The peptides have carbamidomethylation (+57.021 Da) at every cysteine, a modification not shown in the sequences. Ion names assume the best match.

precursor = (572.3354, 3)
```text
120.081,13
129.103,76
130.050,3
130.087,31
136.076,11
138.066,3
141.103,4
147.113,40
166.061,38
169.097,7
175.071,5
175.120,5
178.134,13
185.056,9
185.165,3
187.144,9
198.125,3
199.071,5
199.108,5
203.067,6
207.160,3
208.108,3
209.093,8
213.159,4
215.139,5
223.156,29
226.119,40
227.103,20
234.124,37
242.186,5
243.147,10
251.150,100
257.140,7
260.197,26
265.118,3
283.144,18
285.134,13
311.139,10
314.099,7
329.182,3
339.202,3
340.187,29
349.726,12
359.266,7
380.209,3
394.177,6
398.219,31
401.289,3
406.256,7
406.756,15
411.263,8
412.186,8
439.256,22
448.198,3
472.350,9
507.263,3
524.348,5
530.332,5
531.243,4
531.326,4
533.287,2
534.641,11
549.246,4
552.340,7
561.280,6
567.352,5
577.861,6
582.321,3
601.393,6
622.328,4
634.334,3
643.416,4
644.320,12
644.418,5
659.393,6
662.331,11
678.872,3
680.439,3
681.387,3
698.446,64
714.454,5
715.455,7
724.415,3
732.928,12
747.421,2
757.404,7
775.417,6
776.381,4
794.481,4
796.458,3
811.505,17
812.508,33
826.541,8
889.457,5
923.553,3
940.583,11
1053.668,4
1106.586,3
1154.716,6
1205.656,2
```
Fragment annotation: y1 +K (147.113), y2 +L (260.197), y3 +V (359.266), y4 +L (472.350), y5 +E (601.393), y6 +P (698.446), y6^2+ (349.726), y7 +K (826.541), y8 +N (940.583), y9 +L (1053.668), y10 +T (1154.716), y10^2+ (577.861), y11^2+ +Y (659.393), y12^2+ +F (732.928), y13^3+ +H (534.641), b2 +LH (251.150), b3 +F (398.219), b4 +Y (561.280), b5 +T (662.331), b6 +L (775.417), b7 +N (889.457), b10^2+ +KPE (622.328), b11^2+ +L (678.872), y1-H2O (129.103), y1-NH3 (130.087), y2-H2O (242.186), y6-H2O (680.439), y8-NH3 (923.553), y12-NH3^2+ (724.415), b3-H2O (380.209), b5-H2O (644.320), b6-H2O (757.404), a2 (223.156), a4 (533.287), a5 (634.334), a6 (747.421), internal LV-CO (185.165), internal TL-CO (187.144), internal PE-CO (199.108), internal PE-H2O (209.093), internal LV (213.159), internal TL (215.139), internal PE (227.103), internal NK (243.147), internal HF-CO (257.140), internal YT (265.118), internal FY-CO (283.144), internal HF (285.134), internal FY (311.139), internal TLN (329.182), internal PEL (340.187), internal FYT-H2O (394.177), internal FYT (412.186), internal PELV (439.256), internal HFY (448.198), internal HFYT (549.246), internal PELVL (552.340), immonium F (120.081), immonium Y (136.076)
Proposed peptide: LHFYTLNKPELVLK
Estimated confidence: near certain
PTMs: none; Formula: C83H131N19O20; Error: +1.5 ppm; Backbone bonds with an ion: 13 of 13; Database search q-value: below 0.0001; Observed mass: 1713.984 Da

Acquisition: The sample material stems from Paracoccus denitrificans PD1222. Recorded for this sample: strain: PD1222; material: cells; time: mid-exponential phase; extract: SDS lysate, tryptic peptides (SP3). Digestion of the proteins employed trypsin. The peptides were measured on Q Exactive.